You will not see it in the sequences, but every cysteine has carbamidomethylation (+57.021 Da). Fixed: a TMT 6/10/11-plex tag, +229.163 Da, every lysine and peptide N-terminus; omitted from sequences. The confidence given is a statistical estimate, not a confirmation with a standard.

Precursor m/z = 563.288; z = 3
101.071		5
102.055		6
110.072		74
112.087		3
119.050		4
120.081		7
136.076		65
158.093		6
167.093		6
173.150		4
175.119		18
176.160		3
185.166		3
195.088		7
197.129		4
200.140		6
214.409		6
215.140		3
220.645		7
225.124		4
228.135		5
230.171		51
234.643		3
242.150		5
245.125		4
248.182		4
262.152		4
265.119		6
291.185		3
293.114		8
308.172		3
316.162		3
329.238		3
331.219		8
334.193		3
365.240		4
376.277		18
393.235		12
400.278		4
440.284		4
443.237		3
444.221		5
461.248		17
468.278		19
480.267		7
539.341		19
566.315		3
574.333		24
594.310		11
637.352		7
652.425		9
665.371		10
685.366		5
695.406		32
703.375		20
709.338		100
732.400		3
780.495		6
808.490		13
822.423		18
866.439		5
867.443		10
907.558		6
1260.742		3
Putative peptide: YSNDLYELQASR
Confidence in the match: 99%
Mods: only the fixed ones
Monoisotopic mass: 1686.8416 Da
Backbone bonds with an ion: 10 of 11
From protein: Host cell factor 1 (HCFC1, P51610)
Taxon: Homo sapiens
Observed mass: 1686.842 Da
Stretches of unproven order: Q9-A10
Assigned peaks:
  101.071 immonium Q
  102.055 immonium E
  112.087 immonium R-NH3
  136.076 immonium Y
  158.093 y(1)-NH3
  175.119 y(1)
  230.171 tag ion
  242.150 internal-LQ
  245.125 y(2)-NH3
  262.152 y(2)
  265.119 internal-YE-CO
  293.114 internal-YE
  316.162 y(3)-NH3
  365.240 a(1)
  393.235 b(1)
  443.237 y(4)-H2O
  444.221 y(4)-NH3
  461.248 y(4)
  480.267 b(2)
  566.315 a(3)
  574.333 y(5)
  594.310 b(3)
  685.366 y(6)-H2O
  703.375 y(6)
  709.338 b(4)
  822.423 b(5)
  866.439 y(7)

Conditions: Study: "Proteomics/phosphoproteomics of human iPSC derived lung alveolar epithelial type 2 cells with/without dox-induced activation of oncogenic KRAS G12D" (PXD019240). Organism: Homo sapiens. The sample: strain: iPSC line with NKX2-1 GFP and SFTPC tdTomato reporters; material: iPSC-derived alveolar epithelial type 2 cells; genotype: doxycycline-inducible KRAS G12D in AAVS1; extract: whole proteome; tmt mix: doxycycline vs vehicle. The protease used was trypsin. Measurements were performed with Q Exactive HF-X as the instrument. Fragments with a clear isotope pattern were recalculated as singly charged ions.